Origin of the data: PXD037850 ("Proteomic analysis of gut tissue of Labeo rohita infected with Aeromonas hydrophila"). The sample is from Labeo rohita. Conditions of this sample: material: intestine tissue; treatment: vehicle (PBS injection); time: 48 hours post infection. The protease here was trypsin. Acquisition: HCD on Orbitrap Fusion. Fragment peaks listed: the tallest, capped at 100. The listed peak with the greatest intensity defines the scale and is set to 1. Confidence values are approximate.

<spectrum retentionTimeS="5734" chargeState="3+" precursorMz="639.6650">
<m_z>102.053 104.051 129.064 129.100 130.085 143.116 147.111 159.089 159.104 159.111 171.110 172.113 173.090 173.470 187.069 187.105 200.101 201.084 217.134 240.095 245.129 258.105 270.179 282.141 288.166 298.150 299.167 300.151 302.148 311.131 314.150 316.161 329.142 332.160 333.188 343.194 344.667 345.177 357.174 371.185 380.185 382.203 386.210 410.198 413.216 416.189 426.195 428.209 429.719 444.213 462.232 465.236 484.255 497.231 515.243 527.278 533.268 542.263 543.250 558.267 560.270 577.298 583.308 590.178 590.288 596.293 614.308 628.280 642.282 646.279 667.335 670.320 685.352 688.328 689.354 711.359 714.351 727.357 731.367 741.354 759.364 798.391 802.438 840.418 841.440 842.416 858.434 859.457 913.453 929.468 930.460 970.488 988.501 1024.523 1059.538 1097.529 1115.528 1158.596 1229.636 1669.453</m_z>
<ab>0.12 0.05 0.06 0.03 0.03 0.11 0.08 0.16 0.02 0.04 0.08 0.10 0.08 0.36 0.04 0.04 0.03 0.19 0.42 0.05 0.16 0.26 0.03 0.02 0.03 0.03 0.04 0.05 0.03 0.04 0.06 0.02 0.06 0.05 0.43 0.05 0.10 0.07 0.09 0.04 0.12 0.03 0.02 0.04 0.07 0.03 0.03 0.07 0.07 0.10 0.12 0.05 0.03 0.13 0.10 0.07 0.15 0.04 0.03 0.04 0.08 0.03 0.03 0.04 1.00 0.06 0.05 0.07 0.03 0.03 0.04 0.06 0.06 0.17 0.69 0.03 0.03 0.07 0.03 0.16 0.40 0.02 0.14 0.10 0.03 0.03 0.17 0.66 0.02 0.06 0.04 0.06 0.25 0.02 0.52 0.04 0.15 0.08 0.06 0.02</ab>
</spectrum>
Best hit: MLSVEQAVAEGLVGAEWK
Match probability: 99%
Molecular formula: C85H137N21O27S
Share of listed intensity explained: 78%
Bond coverage: 15 of 17
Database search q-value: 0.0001
Precursor neutral mass: 1915.973 Da
Interpreted peaks:
y1: 147.111
y2: 333.188
y3: 462.232
y4: 533.268
y5: 590.288
y6: 689.354
y6^2: 345.177
y7: 802.438
y8: 859.457
y9: 988.501
y10: 1059.538
y11: 1158.596
y12: 1229.636
b2: 245.129
b3: 332.160
b5: 560.270
b6: 688.328
b7: 759.364
b8: 858.434
b9: 929.468
b11: 1115.528
y1-H2O: 129.100
y1-NH3: 130.085
y2-NH3: 316.161
y8-H2O: 841.440
y9-H2O: 970.488
b3-H2O: 314.150
b4-H2O: 413.216
b5-H2O: 542.263
b6-H2O: 670.320
b7-H2O: 741.354
b8-H2O: 840.418
b11-H2O: 1097.529
a2: 217.134
a7: 731.367
GA internal: 129.064
AV-CO internal: 143.116
SV-CO internal: 159.111
AV internal: 171.110
AE-CO internal: 173.090
EG internal: 187.069
SV internal: 187.105
QA internal: 200.101
AE internal: 201.084
EQ-H2O internal: 240.095
EQ internal: 258.105
GLV internal: 270.179
VAE-H2O internal: 282.141
QAV internal: 299.167
VAE internal: 300.151
EQA-H2O internal: 311.131
EQA internal: 329.142
VEQ internal: 357.174
VEQA internal: 428.209
immonium E: 102.053
immonium M: 104.051
immonium W: 159.089